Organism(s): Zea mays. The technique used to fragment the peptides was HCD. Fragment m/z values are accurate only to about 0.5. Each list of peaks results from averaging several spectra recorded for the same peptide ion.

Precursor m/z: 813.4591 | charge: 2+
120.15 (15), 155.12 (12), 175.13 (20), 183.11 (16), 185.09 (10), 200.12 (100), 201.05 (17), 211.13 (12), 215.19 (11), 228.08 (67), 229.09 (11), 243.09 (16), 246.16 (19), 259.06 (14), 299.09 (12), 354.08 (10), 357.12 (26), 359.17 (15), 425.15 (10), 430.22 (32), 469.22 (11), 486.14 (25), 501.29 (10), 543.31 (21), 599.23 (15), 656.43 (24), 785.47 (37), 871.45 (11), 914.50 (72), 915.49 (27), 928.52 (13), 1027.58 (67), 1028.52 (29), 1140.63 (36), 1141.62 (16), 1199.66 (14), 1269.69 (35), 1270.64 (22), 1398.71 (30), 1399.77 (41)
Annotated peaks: 175.13 -> y_1, 200.12 -> a_2, 211.13 -> b_2-NH3, 228.08 -> b_2, 246.16 -> y_2, 357.12 -> b_3, 359.17 -> y_3, 430.22 -> y_4, 469.22 -> b_4-NH3, 486.14 -> b_4, 543.31 -> y_5, 599.23 -> b_5, 656.43 -> y_6, 785.47 -> y_7, 914.50 -> y_8, 915.49 -> y_8 isotope, 1027.58 -> y_9, 1028.52 -> y_9 isotope, 1140.63 -> y_10, 1141.62 -> y_10 isotope, 1269.69 -> y_11, 1270.64 -> y_11 isotope, 1398.71 -> y_12
Leading candidate: NLEELLEELIAIAR (0.99)
Modifications: none; Elemental formula: C72H124N18O24; Share of listed intensity explained: 76%; Order taken from the database: N1-L2